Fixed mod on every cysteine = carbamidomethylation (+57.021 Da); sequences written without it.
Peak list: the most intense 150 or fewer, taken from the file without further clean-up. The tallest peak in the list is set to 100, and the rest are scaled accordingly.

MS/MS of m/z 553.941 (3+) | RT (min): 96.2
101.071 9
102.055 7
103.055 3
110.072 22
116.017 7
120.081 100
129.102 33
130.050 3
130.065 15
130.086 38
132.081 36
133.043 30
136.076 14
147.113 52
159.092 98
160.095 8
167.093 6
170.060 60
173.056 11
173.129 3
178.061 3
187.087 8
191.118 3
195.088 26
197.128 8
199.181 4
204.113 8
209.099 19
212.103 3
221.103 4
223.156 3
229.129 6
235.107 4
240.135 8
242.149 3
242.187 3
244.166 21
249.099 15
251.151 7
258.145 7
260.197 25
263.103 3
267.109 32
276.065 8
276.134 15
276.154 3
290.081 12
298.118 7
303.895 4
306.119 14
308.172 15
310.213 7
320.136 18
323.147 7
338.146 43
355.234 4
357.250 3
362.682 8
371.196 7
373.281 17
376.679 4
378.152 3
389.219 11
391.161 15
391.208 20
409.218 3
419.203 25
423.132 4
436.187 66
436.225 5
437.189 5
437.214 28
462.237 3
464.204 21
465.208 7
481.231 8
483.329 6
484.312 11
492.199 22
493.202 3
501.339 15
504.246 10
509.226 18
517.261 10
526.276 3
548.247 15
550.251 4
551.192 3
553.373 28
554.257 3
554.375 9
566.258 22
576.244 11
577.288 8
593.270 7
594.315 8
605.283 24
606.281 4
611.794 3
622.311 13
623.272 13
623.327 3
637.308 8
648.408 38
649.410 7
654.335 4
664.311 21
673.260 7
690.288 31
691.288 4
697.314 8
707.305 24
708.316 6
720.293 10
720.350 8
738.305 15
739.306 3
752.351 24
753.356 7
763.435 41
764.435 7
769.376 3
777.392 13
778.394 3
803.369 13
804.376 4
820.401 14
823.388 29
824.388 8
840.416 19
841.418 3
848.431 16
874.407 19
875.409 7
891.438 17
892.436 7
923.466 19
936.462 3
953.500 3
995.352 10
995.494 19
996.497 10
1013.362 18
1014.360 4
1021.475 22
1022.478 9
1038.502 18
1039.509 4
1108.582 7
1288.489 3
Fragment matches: 101.071: imm(Q) | 102.055: imm(E) | 110.072: imm(H) | 120.081: imm(F) | 129.102: y1-H2O | 130.086: y1-NH3 | 133.043: imm(C(cam)) | 147.113: y1 | 159.092: imm(W) | 160.095: imm(W) iso1 | 167.093: internal-GH-CO | 195.088: internal-GH | 223.156: internal-HI-CO | 251.151: internal-HI | 258.145: y2-H2O | 276.154: y2 | 290.081: internal-CE | 298.118: b2-NH3 | 308.172: internal-GHI | 323.147: internal-QGH | 376.679: b6-NH3 2+ | 436.187: y3 | 437.189: y3 iso1 | 437.214: y7-H2O 2+ | 481.231: a4 | 492.199: b4-NH3 | 493.202: b4-NH3 iso1 | 509.226: b4 | 576.244: y4-NH3 | 593.270: y4 | 594.315: a5 | 605.283: b5-NH3 | 606.281: b5-NH3 iso1 | 622.311: b5 | 690.288: y5-NH3 | 691.288: y5-NH3 iso1 | 752.351: b6-NH3 | 753.356: b6-NH3 iso1 | 769.376: b6 | 803.369: y6-NH3 | 804.376: y6-NH3 iso1 | 820.401: y6 | 823.388: b7-NH3 | 824.388: b7-NH3 iso1 | 840.416: b7 | 841.418: b7 iso1 | 874.407: y7-NH3 | 875.409: y7-NH3 iso1 | 891.438: y7 | 892.436: y7 iso1 | 953.500: b8 | 1021.475: y8-NH3 | 1022.478: y8-NH3 iso1 | 1038.502: y8 | 1039.509: y8 iso1
Candidate: WQGHIFALNR[+0.9840]CEK (almost certain)
Mods: citrullination on R10
Molecular formula: C74H110N22O20S
Theoretical neutral mass: 1658.7987 Da
Intensity explained: 47%
Backbone bonds with an ion: 9 of 12
Taxon: Homo sapiens
Measured neutral mass: 1658.801 Da

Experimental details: This sample is of Homo sapiens origin. Sample details: material: stimulated saliva; extract: LysC and trypsin digest; method: nano-LC C18 reversed phase, Q Exactive HF, top12 DDA HCD. Digest: trypsin. MS/MS fragmentation: HCD.